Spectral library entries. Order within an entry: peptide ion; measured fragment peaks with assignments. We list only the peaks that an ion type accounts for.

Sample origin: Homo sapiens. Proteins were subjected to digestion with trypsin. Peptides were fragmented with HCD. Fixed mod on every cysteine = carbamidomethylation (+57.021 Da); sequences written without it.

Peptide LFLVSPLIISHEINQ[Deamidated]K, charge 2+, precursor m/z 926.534
120.081 12 imm(F)
185.164 6 int. LV-CO
187.108 5 int. VS
211.144 7 int. PL
213.160 7 int. LV
233.165 37 a2
258.145 2 y2-H2O
261.160 100 b2
276.156 2 y2
282.180 3 int. LVS-H2O
298.176 3 int. SPL
300.190 8 int. LVS
324.229 3 int. PLI
360.227 6 int. FLV
374.244 68 b3
390.199 9 y3
411.261 2 int. SPLI
445.316 12 a4
447.258 5 int. FLVS
467.225 3 int. ISHE
473.314 8 b4
503.282 3 y4
524.341 2 int. PLIIS
541.794 2 y9^2
542.334 3 b5-H2O
560.346 7 b5
632.322 7 y5
646.865 18 y11^2
690.377 22 y12^2
739.912 3 y13^2
740.411 3 y13^2+i
769.378 11 y6
796.458 7 y14^2
856.414 27 y7
969.497 27 y8
1082.576 10 y9
1195.664 7 y10
1274.704 2 y11-H2O
1275.706 7 y11-NH3
1292.723 73 y11
1349.790 3 b12
1361.747 2 y12-H2O
1362.744 6 y12-NH3
1379.753 47 y12
1478.823 14 y13
1591.920 3 y14
Assignment confidence: almost certain